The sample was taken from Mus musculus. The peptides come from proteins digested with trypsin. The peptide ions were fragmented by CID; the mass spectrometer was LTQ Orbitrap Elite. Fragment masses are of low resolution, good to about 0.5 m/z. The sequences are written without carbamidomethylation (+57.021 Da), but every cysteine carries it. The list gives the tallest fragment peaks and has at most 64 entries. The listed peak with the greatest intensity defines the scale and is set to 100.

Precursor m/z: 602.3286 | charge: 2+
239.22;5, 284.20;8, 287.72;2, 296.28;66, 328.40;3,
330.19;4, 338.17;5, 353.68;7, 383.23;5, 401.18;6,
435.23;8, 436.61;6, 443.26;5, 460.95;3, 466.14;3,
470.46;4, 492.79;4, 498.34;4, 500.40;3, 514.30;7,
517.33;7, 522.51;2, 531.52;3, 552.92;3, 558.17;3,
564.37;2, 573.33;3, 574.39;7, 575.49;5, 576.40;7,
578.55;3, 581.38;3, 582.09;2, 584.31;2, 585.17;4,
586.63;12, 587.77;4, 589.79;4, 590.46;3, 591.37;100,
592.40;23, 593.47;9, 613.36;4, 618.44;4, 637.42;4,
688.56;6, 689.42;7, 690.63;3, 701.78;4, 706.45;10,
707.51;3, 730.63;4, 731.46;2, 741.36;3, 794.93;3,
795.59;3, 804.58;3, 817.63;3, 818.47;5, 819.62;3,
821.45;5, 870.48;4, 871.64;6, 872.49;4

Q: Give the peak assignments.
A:
338.17,y2
591.37,y4
706.45,y5
821.45,y6
284.20,b3
383.23,b4
498.34,b5
613.36,b6
573.33,y4-H2O
592.40,y4 isotope
707.51,y5 isotope

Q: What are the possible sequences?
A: VAIVDDPRYR
Estimated confidence: 99%

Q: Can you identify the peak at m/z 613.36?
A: m/z 613.36 represents b6, namely the first 6 residues (VAIVDD), charge 1+.

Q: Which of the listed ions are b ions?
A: b3, b4, b5 and b6.